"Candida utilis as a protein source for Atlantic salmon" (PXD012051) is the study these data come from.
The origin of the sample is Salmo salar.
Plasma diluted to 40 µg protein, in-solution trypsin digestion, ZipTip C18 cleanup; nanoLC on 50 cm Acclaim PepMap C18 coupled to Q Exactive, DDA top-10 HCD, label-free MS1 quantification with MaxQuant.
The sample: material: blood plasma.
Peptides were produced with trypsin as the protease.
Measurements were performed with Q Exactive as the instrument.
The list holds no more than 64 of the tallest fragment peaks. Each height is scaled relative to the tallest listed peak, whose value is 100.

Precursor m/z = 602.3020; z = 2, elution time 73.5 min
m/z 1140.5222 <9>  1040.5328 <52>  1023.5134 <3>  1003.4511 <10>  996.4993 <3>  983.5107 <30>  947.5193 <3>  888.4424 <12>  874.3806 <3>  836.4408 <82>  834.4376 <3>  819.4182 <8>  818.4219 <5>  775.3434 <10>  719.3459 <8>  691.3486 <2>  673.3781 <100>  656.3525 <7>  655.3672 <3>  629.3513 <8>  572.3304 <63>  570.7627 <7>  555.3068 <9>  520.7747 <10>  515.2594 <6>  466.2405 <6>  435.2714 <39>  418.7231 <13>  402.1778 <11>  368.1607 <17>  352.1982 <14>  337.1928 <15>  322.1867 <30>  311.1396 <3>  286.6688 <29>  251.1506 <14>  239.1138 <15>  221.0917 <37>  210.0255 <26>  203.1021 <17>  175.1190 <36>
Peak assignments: y1+ (175.1190); b2+ (221.0917); internal TH (239.1138); internal HL (251.1506); y4++ (286.6688); internal FY (311.1396); y2+ (322.1867); y5++ (337.1928); internal THL (352.1982); b3+ (368.1607); internal YTH (402.1778); y6++ (418.7231); y3+ (435.2714); internal YTHL (515.2594); y8++ (520.7747); y4-NH3+ (555.3068); y4+ (572.3304); y5-H2O+ (655.3672); y5-NH3+ (656.3525); y5+ (673.3781); y6-NH3+ (819.4182); y6+ (836.4408); y7+ (983.5107); y8-NH3+ (1023.5134); y8+ (1040.5328)
Shortlist:
1. YGFYTHLFR	secure, 99%
Modifications: none | Intensity explained: 83%